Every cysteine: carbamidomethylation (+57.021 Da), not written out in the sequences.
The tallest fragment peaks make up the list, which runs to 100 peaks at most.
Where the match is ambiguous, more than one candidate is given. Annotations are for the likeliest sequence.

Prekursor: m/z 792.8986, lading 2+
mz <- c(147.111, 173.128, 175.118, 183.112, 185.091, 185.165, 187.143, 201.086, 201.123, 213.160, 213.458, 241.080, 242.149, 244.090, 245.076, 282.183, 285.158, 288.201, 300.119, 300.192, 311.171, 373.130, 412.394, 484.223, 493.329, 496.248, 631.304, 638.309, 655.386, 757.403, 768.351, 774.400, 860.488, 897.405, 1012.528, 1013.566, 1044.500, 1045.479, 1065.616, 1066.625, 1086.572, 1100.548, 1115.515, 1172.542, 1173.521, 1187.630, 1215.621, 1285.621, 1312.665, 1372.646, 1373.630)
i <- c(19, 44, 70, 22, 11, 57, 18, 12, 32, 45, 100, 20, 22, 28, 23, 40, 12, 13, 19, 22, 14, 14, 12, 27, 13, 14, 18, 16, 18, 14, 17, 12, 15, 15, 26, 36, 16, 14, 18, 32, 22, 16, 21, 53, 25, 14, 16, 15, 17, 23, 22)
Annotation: y1 +R (175.118); y4 +GHD (484.223); y5 +F (631.304); y6 +H (768.351); y7 +E (897.405); y9 +AF (1115.515); y10 +G (1172.542); y11 +I (1285.621); y12 +S (1372.646); b2 +IV (213.160); b3 +S (300.192); b3-H2O (282.183); a2 (185.165); IGA internal (242.149)
Sequence: IVSIGAFEHFGHDR, probability 99%
PTMs: none
Chemical formula: C72H105N21O20
Monoisotopic mass: 1583.7845 Da
Error: -1.2 ppm
Explained intensity: 36%
Bond coverage: 9 of 13
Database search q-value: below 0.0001
Order taken from the database: I1-V2, A6-F7, G11-D13

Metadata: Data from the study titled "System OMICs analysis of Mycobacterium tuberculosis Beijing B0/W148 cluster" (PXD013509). The sample was sourced from Mycobacterium tuberculosis. Sample conditions: material: cells; medium: Middlebrook 7H9 with OADC; extract: whole-cell lysate, in-gel trypsin digest. Enzyme: trypsin. Mass spectrometer used: Q Exactive.